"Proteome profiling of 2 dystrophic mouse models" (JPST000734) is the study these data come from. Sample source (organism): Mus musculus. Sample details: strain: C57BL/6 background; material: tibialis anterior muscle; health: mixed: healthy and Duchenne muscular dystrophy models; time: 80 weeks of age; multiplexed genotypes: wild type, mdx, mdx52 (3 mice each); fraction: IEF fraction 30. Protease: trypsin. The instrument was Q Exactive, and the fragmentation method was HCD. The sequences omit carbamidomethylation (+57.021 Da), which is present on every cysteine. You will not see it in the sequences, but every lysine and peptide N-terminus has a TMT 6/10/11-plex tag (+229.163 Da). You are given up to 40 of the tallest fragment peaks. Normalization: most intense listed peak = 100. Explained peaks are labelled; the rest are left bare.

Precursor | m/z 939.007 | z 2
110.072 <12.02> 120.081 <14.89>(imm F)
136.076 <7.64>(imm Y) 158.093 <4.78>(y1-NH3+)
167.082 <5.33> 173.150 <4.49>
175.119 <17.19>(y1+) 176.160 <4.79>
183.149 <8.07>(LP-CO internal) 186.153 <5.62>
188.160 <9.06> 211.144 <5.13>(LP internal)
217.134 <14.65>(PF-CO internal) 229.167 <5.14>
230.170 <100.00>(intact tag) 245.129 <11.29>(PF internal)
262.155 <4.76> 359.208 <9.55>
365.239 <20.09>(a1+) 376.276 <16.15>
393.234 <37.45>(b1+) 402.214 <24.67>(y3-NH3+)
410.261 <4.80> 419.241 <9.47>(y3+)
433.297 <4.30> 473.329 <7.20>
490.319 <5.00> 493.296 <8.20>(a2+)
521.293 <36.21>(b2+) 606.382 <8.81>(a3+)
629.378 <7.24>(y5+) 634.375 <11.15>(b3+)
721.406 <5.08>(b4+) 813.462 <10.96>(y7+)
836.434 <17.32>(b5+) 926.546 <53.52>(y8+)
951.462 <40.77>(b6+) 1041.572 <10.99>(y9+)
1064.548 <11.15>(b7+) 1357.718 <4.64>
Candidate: YQLSDDLPSPLPFR
ID confidence: very strong
Molecular formula: C84[13C]4H134N19[15N]O25
Calculated mass: 1875.9934 Da
Bond coverage: 10 of 13
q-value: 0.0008
Protein match: AP-4 complex subunit mu-1 (Ap4m1, Q9JKC7)
Protein's organism: Mus musculus